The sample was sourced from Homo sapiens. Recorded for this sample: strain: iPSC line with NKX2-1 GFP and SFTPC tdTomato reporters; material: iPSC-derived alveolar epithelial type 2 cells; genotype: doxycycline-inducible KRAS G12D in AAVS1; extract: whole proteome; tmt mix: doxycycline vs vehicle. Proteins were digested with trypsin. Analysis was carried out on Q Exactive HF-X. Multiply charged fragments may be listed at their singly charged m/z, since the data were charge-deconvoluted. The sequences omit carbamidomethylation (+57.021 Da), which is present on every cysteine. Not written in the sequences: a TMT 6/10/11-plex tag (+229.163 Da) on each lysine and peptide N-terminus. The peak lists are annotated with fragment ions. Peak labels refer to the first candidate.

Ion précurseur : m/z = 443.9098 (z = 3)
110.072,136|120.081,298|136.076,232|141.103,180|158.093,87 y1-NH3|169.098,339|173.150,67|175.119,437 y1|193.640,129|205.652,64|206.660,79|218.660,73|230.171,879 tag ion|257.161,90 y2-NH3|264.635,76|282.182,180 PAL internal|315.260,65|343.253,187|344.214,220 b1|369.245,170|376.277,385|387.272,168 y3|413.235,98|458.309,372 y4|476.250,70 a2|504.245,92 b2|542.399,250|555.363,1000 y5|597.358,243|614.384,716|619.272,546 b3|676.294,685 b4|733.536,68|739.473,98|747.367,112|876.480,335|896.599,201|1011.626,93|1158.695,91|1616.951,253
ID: NCDGVPALVR
Assignment confidence: 99%
Modifications: only the fixed ones; Chemical formula: C53[13C]4H97N16[15N]O17S; Theoretical neutral mass: 1328.7074 Da; Error: +0.2 ppm; Backbone bonds with an ion: 8 of 9; Protein match: Catenin delta-1 (CTNND1, O60716); Residues: 449-458; Organism: Homo sapiens